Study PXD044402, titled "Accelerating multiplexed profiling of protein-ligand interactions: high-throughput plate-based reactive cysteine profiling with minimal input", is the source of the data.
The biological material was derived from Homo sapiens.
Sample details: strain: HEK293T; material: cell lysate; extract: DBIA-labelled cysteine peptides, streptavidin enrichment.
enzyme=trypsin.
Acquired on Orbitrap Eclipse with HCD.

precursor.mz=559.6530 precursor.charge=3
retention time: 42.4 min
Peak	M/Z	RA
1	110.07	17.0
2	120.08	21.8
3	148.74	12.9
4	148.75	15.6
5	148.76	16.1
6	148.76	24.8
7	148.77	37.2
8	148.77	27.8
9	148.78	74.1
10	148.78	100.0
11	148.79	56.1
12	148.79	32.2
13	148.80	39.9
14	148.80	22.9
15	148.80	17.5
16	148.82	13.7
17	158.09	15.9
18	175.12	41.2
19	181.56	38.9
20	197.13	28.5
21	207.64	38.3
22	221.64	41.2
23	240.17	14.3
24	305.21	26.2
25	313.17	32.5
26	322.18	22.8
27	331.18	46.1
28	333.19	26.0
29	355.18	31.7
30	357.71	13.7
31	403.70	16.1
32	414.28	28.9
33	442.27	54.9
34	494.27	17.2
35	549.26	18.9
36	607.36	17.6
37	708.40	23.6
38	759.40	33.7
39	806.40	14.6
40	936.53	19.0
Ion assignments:
- immonium H, 110.07
- immonium F, 120.08
- y(1)-NH3, 158.09
- y(1), 175.12
- b(1)++, 221.64
- whole tag, 305.21
- b(3)-H2O++, 313.17
- b(3)++, 322.18
- a(1), 414.28
- b(1), 442.27
- y(4), 494.27
- y(5), 607.36
- y(6), 708.40
Call: [TMTpro]-HSNVNLTIFTAR, firm, 99%
Mods: a TMTpro tag on the N-terminus; Elemental formula: C68[13C]7H122N20[15N]2O21; Matched intensity: 30%; Cleavages seen: 6 of 11; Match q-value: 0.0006; Neutral mass: 1675.937 Da